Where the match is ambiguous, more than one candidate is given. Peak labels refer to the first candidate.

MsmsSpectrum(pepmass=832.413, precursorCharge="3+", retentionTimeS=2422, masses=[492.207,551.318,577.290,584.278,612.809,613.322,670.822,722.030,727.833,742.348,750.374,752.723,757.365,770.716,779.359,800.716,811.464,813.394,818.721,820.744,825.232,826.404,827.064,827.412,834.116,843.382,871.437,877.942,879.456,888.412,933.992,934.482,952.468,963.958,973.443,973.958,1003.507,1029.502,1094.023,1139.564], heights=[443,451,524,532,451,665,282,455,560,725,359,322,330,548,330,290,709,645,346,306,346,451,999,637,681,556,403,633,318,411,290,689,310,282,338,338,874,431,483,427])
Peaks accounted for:
b7 742.35
y6 811.46
y13++ 813.39
b13++ 727.83
b10++ 577.29
y4 551.32
b11++ 612.81
prec-H2O+++ 826.40
b5 492.21
b18++ 1029.50
y9-NH3 1139.56
y15++ 933.99
b17-H2O++ 963.96
Candidate: ADFSAHIKPWADDTEFILQYK, probability 99%
Theoretical neutral mass: 2494.2169 Da | Matched intensity: 33% | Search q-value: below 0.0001 | From protein: Outer membrane receptor proteins, mostly Fe transport (BB050_01758, A0AAC9D1C6) | Protein positions: 345-365

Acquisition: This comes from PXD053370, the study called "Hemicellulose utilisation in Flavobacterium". Species sampled: Flavobacterium sp. F52. Conditions of this sample: strain: DSM2064 (UW101); material: whole cells; medium: minimal A medium with glucose. Digestion of the proteins employed trypsin. Instrument used: Orbitrap Fusion.